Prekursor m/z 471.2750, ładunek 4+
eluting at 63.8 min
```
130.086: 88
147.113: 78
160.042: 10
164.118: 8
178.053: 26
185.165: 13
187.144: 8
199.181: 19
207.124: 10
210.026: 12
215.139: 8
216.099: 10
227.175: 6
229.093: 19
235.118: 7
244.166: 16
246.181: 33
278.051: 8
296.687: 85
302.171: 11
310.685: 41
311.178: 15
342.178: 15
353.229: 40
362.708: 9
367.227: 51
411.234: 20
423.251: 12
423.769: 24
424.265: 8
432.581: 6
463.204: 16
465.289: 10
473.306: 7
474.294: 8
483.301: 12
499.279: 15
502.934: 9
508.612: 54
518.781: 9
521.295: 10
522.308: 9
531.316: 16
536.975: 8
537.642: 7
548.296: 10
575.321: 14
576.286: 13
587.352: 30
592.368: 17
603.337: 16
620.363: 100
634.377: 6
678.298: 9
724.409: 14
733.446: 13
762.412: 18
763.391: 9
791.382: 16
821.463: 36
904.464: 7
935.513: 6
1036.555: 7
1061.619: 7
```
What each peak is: 147.113 -> y1 +K, 246.181 -> y2 +V, 473.306 -> y4 +NI, 587.352 -> y5 +N, 724.409 -> y6 +H, 362.708 -> y6++, 821.463 -> y7 +P, 411.234 -> y7++, 935.513 -> y8 +N, 1036.555 -> y9 +T, 518.781 -> y9++, 575.321 -> y10++ +L, 483.301 -> b4, 620.363 -> b5 +H, 310.685 -> b5++, 733.446 -> b6 +L, 367.227 -> b6++, 423.769 -> b7++ +L, 474.294 -> b8++ +T, 1061.619 -> b9 +N, 531.316 -> b9++, 432.581 -> b11+++ +PH, 762.412 -> b13++ +NN, 508.612 -> b13+++, 130.086 -> y1-NH3, 465.289 -> b4-H2O, 603.337 -> b5-NH3, 302.171 -> b5-NH3++, 522.308 -> b9-H2O++, 185.165 -> a2, 592.368 -> a5, 187.144 -> LT-CO internal, 199.181 -> LL-CO internal, 207.124 -> PH-CO internal, 215.139 -> LT internal, 216.099 -> TN internal, 227.175 -> LL internal, 229.093 -> NN internal, 235.118 -> PH internal, 342.178 -> NNI internal, 463.204 -> NPHN internal, 521.295 -> LRNH internal, 576.286 -> PHNNI internal
Leading candidate: VLRNHLLTNPHNNIVK
Confidence: 0.99
Modified residues: none | Chemical formula: C83H140N28O22 | Precursor error: +0.6 ppm | Explained intensity: 73% | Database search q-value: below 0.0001 | Source protein: Uncharacterized protein (LtaPh_2005600, A0A640KEI6) | Observed mass: 1881.071 Da | Stretches of unproven order: V1-N4

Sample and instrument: Species in the dataset: Leishmania tarentolae and Trypanosoma cruzi cruzi. Proteolytic enzyme: trypsin. The measurements used Q Exactive as the mass spectrometer and HCD for fragmentation.